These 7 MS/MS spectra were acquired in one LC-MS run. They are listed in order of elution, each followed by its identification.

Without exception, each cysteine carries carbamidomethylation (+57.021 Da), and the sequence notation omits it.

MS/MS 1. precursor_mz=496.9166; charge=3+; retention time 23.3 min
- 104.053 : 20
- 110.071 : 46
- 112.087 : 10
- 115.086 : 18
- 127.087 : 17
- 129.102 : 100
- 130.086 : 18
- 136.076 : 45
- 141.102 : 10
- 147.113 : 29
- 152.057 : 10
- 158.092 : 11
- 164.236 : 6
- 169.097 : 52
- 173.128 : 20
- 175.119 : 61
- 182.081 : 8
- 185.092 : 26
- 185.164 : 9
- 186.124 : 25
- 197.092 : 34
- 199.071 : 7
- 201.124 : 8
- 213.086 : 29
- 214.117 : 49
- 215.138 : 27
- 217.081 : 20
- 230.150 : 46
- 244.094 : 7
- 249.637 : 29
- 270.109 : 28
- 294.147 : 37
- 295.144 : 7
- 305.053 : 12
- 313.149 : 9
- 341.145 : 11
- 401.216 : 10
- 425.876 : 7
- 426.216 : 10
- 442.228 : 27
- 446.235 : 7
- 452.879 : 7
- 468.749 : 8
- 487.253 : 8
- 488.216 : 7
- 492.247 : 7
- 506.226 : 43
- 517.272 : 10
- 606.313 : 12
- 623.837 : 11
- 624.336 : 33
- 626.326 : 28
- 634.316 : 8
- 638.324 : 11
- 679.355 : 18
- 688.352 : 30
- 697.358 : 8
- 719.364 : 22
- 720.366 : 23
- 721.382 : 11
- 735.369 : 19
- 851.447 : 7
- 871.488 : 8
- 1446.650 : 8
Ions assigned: y(1) +K (147.113), y(2) +M[+15.9949] (294.147), y(4) +PD (506.226), y(5) +K (634.316), y(6) +T (735.369), y(12)+++ (425.876), b(2) +VN (214.117), y(1)-H2O (129.102), y(1)-NH3 (130.086), y(2)-CH4SO (230.150), y(4)-CH4SO (442.228), y(4)-H2O (488.216), y(8)-CH4SO (871.488), b(2)-NH3 (197.092), a(2) (186.124), internal DGA (244.094), internal PDG (270.109), internal PDGA (341.145), imm M (104.053)
Candidates, best first:
1) VNPDGASLTKPDM[+15.9949]K (prob. 90%)
Formula: C62H105N17O23S
Precursor error: -0.7 ppm
Explained intensity: 40%

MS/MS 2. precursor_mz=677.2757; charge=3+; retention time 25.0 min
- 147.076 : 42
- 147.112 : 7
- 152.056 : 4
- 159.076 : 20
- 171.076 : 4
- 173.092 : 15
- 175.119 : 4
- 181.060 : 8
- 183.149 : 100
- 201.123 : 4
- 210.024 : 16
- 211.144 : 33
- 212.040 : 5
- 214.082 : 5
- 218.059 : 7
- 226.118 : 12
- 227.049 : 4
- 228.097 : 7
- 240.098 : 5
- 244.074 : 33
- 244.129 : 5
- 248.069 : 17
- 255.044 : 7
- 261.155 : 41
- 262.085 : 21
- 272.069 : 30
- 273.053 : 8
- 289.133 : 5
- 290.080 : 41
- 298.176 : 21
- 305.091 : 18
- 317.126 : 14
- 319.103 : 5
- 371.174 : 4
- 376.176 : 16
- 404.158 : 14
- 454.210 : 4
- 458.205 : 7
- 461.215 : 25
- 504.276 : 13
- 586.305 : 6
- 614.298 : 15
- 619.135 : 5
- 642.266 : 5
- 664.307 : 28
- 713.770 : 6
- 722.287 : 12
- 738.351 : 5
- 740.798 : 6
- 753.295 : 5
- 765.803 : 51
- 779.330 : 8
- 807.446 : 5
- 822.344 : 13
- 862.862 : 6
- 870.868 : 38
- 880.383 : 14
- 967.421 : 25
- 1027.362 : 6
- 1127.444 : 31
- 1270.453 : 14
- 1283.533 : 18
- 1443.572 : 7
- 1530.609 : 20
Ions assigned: y(1) +K (147.112), y(2) +N (261.155), y(4) +KD (504.276), y(5) +C (664.307), y(6) +D (779.330), y(7) +T (880.383), y(8) +S (967.421), y(9) +C (1127.444), y(11) +GV (1283.533), y(11)++ (642.266), y(12) +C (1443.572), y(12)++ (722.287), y(13) +S (1530.609), y(13)++ (765.803), y(14)++ +I (822.344), y(15)++ +P (870.868), b(2) +EC (290.080), y(2)-NH3 (244.129), y(12)-NH3++ (713.770), b(2)-H2O (272.069), a(2) (262.085), internal PI-CO (183.149), internal IS (201.123), internal PI (211.144), internal CG (218.059), internal SC (248.069), internal CK (289.133), internal PIS (298.176), internal SCG (305.091), internal CGV (317.126), internal CPI (371.174), internal DCK (404.158), internal CPIS (458.205), internal PISCGV (614.298)
Candidates, best first:
1) ECPISCGVCSTDCKDNK (prob. 99%)
Formula: C77H128N24O32S4
Precursor error: +2.1 ppm
Explained intensity: 69%

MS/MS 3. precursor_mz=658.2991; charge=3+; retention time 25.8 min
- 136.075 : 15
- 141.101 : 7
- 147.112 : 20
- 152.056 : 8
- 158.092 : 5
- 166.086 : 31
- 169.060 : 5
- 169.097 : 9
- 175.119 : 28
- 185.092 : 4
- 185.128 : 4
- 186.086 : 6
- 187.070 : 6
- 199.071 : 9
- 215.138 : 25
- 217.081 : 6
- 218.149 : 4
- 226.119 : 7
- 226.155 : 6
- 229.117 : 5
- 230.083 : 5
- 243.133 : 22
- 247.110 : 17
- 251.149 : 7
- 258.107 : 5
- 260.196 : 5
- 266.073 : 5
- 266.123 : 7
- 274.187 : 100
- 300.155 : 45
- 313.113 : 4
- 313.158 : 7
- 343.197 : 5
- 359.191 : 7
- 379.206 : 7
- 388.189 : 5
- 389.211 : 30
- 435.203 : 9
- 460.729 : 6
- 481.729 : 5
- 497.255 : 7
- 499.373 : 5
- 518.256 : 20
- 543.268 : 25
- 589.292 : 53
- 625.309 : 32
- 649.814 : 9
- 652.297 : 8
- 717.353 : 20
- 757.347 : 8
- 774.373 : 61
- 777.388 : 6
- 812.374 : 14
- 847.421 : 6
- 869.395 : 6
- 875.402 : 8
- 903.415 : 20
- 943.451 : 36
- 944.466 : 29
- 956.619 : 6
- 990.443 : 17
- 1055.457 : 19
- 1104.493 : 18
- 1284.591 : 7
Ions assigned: y(1) +R (175.119), y(2) +V (274.187), y(3) +D (389.211), y(4) +E (518.256), y(5) +A (589.292), y(6) +Q (717.353), y(7) +G (774.373), y(8) +E (903.415), y(9) +S (990.443), y(11) +GG (1104.493), b(2) +VM[+15.9949] (247.110), b(4) +IH (497.255), b(5) +Q (625.309), b(5)++ (313.158), b(7) +PM[+15.9949] (869.395), b(7)++ (435.203), y(1)-NH3 (158.092), y(7)-NH3 (757.347), p-H2O+++ (652.297), internal EG-H2O (169.060), internal GQ (186.086), internal EG (187.070), internal SE-H2O (199.071), internal SE (217.081), internal QP (226.119), internal IH (251.149), internal HQ (266.123), internal IHQ (379.206)
Candidates, best first:
1) VM[+15.9949]IHQPM[+15.9949]GGSEGQAEDVR (prob. 99%)
Formula: C79H129N25O30S2
Precursor error: -1.2 ppm
Explained intensity: 55%

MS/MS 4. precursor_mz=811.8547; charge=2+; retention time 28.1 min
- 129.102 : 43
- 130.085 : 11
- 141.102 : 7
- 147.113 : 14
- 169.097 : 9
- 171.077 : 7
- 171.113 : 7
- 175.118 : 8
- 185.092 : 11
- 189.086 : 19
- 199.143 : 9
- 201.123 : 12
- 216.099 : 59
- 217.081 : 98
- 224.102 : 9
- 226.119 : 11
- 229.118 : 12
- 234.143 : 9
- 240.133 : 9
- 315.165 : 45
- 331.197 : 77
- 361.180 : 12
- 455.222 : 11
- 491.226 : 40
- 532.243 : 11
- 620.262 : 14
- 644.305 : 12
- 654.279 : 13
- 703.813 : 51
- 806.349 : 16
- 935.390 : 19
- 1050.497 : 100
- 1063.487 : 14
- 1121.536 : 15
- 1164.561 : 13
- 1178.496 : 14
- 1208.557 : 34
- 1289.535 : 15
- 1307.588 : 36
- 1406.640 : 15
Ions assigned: y(1) +K (147.113), y(2) +S (234.143), y(3) +P (331.197), y(4) +C (491.226), y(5) +E (620.262), y(6) +W (806.349), y(7) +E (935.390), y(8) +K (1063.487), y(8)++ (532.243), y(9) +D (1178.496), y(10)++ +E (654.279), y(11) +V (1406.640), y(11)++ (703.813), b(2) +SE (217.081), y(1)-H2O (129.102), y(1)-NH3 (130.085), y(10)-H2O (1289.535), a(2) (189.086), internal PS (185.092), internal EV-CO (201.123), internal EV (229.118)
Candidates, best first:
1) SEVEDKEWECPSK (prob. 99%)
Formula: C68H103N17O27S
Precursor error: +1.1 ppm
Explained intensity: 56%

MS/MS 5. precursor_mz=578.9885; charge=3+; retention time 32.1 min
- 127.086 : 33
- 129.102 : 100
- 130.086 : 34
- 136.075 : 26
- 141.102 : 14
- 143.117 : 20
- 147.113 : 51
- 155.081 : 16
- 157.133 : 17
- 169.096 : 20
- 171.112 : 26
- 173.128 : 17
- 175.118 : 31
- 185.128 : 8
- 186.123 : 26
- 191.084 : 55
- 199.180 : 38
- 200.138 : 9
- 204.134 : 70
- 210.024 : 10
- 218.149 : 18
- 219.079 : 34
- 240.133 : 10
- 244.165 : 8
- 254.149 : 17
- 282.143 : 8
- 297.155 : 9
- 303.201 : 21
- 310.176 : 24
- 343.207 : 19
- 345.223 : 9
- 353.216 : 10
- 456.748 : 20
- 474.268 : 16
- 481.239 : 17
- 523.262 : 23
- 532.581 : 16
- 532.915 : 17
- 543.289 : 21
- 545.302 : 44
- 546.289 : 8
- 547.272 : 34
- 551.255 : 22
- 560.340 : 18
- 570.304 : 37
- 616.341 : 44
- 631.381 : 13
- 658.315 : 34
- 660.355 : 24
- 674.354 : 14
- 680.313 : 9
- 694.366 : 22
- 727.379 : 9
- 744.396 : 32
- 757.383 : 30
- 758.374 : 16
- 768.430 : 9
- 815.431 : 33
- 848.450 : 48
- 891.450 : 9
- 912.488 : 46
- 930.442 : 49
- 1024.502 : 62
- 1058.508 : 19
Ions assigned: y(1) +R (175.118), y(3) +AV (345.223), y(4) +E (474.268), y(5) +A (545.302), y(6) +A (616.341), y(7) +Q (744.396), y(8) +A (815.431), y(9) +P (912.488), y(9)++ (456.748), b(2) +IA (185.128), y(7)-NH3 (727.379), a(2) (157.133), internal PAQ (297.155)
Candidates, best first:
1) IAKPPAGSTPAQAAEAVR (prob. 99%)
Formula: C75H127N23O24
Precursor error: +0.7 ppm
Explained intensity: 20%

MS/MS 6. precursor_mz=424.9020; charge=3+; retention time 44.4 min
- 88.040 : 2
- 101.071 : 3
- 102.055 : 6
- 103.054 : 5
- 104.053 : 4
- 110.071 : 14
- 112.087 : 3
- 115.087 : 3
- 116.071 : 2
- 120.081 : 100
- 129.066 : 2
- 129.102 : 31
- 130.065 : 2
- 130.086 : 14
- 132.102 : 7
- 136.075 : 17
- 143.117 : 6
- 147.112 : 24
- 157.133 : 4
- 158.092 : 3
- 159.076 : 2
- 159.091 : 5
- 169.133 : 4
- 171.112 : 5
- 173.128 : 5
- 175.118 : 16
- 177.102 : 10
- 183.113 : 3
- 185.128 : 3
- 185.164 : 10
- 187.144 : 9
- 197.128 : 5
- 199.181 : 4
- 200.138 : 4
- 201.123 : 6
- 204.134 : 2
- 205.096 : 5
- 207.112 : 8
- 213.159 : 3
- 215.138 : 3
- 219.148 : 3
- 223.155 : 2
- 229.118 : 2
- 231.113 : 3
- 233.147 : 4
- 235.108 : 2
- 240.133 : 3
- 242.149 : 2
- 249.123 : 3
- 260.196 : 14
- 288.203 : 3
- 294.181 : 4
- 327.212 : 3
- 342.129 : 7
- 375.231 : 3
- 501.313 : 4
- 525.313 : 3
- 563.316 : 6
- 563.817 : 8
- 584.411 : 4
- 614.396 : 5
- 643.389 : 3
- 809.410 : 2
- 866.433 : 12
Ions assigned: y(1) +K (147.112), y(2) +L (260.196), y(10)++ (563.316), b(2) +FG (205.096), y(1)-H2O (129.102), y(1)-NH3 (130.086), a(2) (177.102), internal GLR (327.212), internal PED (342.129), imm D (88.040), imm E (102.055), imm R-NH3 (112.087), imm F (120.081)
Candidates, best first:
1) FGLRPTPEDLK (prob. 99%)
Formula: C58H93N15O17
Precursor error: -2.5 ppm
Explained intensity: 48%

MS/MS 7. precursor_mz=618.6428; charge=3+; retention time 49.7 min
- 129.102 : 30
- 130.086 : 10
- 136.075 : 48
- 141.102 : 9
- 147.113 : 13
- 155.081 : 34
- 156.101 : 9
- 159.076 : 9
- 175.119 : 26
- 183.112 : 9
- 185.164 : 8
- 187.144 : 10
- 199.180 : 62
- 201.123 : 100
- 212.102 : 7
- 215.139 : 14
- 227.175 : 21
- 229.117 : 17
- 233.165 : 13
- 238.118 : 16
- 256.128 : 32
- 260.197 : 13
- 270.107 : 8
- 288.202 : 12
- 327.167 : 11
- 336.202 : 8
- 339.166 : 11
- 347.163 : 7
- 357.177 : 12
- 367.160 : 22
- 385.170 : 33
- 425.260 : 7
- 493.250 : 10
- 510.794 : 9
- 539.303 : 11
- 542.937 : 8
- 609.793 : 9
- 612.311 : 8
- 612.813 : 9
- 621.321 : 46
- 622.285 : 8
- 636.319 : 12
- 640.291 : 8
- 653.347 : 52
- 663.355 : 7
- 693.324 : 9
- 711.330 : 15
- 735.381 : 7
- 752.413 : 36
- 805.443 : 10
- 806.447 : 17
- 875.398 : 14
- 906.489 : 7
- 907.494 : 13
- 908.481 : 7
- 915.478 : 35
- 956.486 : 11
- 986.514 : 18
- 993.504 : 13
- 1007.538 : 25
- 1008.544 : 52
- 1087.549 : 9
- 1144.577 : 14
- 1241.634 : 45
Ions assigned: y(1) +R (175.119), y(2) +L (288.202), y(3) +H (425.260), y(4) +N (539.303), y(5) +N (653.347), y(6) +V (752.413), y(7) +Y (915.478), y(8) +A (986.514), y(10) +GT (1144.577), y(11) +P (1241.634), y(11)++ (621.321), b(2) +DI (229.117), y(5)-NH3 (636.319), y(6)-NH3 (735.381), y(11)-H2O++ (612.311), y(11)-NH3++ (612.813), a(2) (201.123), internal PG (155.081), internal GT (159.076), internal PGT-H2O (238.118), internal PGT (256.128), internal PGTA (327.167), internal PGTE (385.170), imm Y (136.075)
Candidates, best first:
1) DIPGTEPGTAYVNNHLR (prob. 99%)
Formula: C80H124N24O27
Precursor error: -0.1 ppm
Explained intensity: 53%

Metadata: Organism: Phaeocystis antarctica. Peptides were generated by digestion with trypsin. Source instrument: Q Exactive.